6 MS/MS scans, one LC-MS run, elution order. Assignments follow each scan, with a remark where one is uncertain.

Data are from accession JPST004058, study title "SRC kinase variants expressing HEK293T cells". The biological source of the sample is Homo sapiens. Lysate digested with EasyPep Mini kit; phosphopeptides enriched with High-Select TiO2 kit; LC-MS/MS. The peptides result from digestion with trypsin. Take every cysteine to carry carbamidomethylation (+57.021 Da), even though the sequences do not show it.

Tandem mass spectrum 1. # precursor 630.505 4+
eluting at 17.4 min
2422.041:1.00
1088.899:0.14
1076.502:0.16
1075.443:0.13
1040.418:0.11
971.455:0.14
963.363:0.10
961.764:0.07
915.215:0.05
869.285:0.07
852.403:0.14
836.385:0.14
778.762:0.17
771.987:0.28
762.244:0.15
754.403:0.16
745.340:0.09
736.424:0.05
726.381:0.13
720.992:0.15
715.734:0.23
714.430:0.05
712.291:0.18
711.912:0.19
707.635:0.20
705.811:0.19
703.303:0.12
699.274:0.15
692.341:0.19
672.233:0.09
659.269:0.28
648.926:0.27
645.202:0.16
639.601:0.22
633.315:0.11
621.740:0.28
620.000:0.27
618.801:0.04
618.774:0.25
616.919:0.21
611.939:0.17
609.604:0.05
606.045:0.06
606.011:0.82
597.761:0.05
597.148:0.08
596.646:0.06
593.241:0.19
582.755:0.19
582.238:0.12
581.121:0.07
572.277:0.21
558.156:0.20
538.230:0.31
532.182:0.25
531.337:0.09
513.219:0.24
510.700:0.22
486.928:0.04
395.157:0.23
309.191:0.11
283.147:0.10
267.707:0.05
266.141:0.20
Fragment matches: none made
Best candidate: not identified

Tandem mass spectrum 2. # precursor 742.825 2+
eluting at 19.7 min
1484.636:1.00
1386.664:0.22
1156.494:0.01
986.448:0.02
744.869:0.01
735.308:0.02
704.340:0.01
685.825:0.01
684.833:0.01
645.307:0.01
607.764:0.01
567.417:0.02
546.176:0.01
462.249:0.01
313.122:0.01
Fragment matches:
mz,ion
735.308,b6
1484.636,precursor
Best candidate: ENEAYQASCKER
Posterior probability: 25%

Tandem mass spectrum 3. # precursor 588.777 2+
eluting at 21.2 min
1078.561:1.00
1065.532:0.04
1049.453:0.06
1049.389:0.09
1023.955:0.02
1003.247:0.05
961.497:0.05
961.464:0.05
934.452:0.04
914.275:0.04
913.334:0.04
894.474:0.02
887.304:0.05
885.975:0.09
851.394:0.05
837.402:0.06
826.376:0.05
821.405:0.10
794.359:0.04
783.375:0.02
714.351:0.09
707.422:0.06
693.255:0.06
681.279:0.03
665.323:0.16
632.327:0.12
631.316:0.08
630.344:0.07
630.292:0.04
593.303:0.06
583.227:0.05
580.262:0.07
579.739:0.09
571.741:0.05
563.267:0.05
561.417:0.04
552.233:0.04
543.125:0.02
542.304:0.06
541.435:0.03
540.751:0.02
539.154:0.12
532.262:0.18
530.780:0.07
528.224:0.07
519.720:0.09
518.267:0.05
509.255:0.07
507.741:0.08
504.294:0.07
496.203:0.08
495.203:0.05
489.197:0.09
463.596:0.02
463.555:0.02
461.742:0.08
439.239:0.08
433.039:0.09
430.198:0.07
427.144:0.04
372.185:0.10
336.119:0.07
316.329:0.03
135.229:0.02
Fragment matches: none made
Best candidate: unidentified

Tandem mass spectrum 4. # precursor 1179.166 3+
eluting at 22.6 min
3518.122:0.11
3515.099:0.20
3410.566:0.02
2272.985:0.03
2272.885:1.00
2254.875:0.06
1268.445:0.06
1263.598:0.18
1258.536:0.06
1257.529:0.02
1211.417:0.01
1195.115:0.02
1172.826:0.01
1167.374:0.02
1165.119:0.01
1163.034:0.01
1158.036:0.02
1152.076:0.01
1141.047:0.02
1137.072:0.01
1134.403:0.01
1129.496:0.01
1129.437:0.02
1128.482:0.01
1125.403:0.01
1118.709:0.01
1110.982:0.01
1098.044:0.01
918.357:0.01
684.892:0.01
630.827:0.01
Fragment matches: none made
Best candidate: none found

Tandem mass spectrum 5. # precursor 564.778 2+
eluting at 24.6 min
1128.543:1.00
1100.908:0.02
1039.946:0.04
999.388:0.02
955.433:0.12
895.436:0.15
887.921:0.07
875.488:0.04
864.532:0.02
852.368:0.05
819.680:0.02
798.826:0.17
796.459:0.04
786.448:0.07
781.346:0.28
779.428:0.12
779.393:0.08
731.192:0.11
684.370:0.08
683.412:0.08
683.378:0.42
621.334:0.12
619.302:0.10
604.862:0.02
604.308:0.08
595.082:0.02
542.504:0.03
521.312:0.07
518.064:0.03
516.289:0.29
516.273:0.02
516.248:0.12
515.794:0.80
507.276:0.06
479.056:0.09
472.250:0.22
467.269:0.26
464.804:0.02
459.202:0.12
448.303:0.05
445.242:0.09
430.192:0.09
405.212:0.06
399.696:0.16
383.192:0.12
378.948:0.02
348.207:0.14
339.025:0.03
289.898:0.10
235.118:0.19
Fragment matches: none made
Best candidate: no reliable match

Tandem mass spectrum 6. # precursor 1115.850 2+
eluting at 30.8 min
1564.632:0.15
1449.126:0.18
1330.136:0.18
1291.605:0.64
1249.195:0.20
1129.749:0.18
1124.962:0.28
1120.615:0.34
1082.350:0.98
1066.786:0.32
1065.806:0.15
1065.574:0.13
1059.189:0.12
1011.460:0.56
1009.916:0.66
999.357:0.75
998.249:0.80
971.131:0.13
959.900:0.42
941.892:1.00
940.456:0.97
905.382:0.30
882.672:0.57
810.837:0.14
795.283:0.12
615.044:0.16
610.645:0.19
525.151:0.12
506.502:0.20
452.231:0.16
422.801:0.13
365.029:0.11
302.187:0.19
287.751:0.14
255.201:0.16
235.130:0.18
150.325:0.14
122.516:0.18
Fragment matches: none made
Best candidate: not identified